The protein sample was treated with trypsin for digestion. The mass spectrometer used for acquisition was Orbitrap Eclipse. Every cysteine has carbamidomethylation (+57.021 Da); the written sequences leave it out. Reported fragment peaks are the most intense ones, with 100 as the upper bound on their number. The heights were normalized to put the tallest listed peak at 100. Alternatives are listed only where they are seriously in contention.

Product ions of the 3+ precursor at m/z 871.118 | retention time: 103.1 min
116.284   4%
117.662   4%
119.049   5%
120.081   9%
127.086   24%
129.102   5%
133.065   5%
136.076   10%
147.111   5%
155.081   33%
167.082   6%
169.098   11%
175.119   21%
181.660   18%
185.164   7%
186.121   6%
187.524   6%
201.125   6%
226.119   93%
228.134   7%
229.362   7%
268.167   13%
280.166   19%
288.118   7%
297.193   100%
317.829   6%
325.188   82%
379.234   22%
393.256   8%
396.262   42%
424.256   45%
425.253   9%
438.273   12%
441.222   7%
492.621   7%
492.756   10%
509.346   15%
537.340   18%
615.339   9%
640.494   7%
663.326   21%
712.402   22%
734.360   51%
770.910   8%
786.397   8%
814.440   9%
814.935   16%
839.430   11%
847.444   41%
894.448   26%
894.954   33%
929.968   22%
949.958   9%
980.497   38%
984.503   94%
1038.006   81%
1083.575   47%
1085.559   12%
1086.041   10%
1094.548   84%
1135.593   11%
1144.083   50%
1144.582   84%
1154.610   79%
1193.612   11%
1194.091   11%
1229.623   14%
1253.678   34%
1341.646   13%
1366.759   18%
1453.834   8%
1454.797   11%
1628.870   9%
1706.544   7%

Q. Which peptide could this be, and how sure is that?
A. GPAVVIDTACSSSLVAVHLACQSLR, firm, 99%

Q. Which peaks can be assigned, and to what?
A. a2 at 127.086; b2 at 155.081; internal PA at 169.098; y1 at 175.119; internal SL at 201.125; b3 at 226.119; internal PAV at 268.167; internal DTA at 288.118; a4 at 297.193; b4 at 325.188; a5 at 396.262; b5 at 424.256; y8^2 at 492.756; a6 at 509.346; b6 at 537.340; y5 at 663.326; y6 at 734.360; y15^2 at 814.440; y15^2 isotope at 814.935; y7 at 847.444; y16^2 at 894.448; y16^2 isotope at 894.954; y17^2 at 929.968; y18^2 at 980.497; y8 at 984.503; y19^2 at 1038.006; y9 at 1083.575; y20-17^2 at 1086.041; y20^2 at 1094.548; y21^2 at 1144.083; y21^2 isotope at 1144.582; y10 at 1154.610; y22^2 at 1193.612; y11 at 1253.678; y12 at 1366.759

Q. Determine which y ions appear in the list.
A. y1, y5, y6, y7, y8, y9, y10, y11, y12, y15, y16, y17, y18, y19, y20, y21 and y22.